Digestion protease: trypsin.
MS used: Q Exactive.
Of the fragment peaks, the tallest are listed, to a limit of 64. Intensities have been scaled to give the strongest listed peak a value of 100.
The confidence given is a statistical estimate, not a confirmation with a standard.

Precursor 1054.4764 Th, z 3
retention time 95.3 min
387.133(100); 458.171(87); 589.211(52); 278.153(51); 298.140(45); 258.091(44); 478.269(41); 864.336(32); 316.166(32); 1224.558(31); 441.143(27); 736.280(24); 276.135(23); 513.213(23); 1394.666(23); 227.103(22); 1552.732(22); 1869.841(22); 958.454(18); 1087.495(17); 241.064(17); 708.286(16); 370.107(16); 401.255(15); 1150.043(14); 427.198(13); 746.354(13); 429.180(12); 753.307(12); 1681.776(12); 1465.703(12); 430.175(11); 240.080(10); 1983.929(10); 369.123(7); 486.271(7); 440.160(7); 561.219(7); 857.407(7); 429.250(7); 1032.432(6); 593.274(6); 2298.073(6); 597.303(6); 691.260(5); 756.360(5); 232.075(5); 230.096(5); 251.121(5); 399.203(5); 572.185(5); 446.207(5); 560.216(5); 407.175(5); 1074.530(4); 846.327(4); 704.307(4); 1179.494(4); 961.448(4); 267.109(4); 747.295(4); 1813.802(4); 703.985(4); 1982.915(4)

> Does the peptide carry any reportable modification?
Yes. Modification list: carbamidomethylation on C1 and deamidation on N24.

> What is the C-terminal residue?
K, lysine.

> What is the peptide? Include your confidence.
1. C[+57.0215]PEAMFQPAFLGMESAGIHETTYN[+0.9840]SIMK (secure)

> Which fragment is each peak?
ion	m/z
PE internal	227.10
a2	230.10
b2-H2O	240.08
b2	258.09
HE internal	267.11
FQ internal	276.14
y2	278.15
PEA internal	298.14
PAF internal	316.17
b3-H2O	369.12
b3	387.13
MFQ internal	407.18
PEAM internal	429.18
PAFL internal	429.25
a4	430.18
b4-H2O	440.16
b4	458.17
y4	478.27
PAFLG internal	486.27
a5	561.22
b5	589.21
PEAMFQ internal	704.31
a6	708.29
b6	736.28
y6	756.36
b7-H2O	846.33
y7	857.41
b7	864.34
y8	958.45
b9	1032.43
y9	1087.50
b10	1179.49
y10	1224.56
y12	1394.67
y13	1465.70
y14	1552.73
y15	1681.78
y17	1869.84
y18	1982.92
y21	2298.07

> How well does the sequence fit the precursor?
The mass error is +1.9 ppm, as the calculated m/z is 1054.4744.

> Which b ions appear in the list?
b2, b3, b4, b5, b6, b7, b9 and b10.

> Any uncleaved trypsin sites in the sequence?
Count: 0.